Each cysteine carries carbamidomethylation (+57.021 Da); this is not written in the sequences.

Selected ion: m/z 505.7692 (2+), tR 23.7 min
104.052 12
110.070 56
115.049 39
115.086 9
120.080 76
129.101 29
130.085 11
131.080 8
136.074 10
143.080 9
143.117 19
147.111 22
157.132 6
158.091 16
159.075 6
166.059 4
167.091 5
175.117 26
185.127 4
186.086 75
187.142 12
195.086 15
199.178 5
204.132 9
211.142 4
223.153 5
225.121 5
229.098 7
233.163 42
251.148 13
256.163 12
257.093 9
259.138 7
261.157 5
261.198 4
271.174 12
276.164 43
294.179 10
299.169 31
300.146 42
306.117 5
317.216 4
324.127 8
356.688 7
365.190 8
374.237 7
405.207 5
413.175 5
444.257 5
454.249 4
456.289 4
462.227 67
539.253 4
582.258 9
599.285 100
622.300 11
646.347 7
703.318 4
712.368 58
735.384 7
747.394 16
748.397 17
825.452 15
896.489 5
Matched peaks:
175.117  y1 +R
276.164  y2 +T
405.207  y3 +E
462.227  y4 +G
599.285  y5 +H
300.146  y5^2+
712.368  y6 +L
356.688  y6^2+
825.452  y7 +L
896.489  y8 +A
115.049  b1 +[+43.0058]-A
186.086  b2 +A
299.169  b3 +L
259.138  y2-17
582.258  y5-17
158.091  a2
271.174  a3
157.132  internal AL-28
167.091  internal HG-28
185.127  internal AL
195.086  internal HG
223.153  internal LH-28
251.148  internal LH
306.117  internal HGE-18
324.127  internal HGE
110.070  immonium H
Putative peptide: [+43.0058]-AALLHGETR, 0.99
Precursor error: -6.6 ppm | Explained intensity: 60% | Bond coverage: 8 of 8 | Organism: Homo sapiens

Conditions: Sample species: Homo sapiens. The sample: clinical group: histologically normal; time: adult; material: CD4+ T cells; extract: basic reversed-phase peptide fractionation; method: basic reversed-phase fractionation, LTQ Orbitrap Velos; fraction: 16. The protease here was trypsin. Fragmentation | HCD.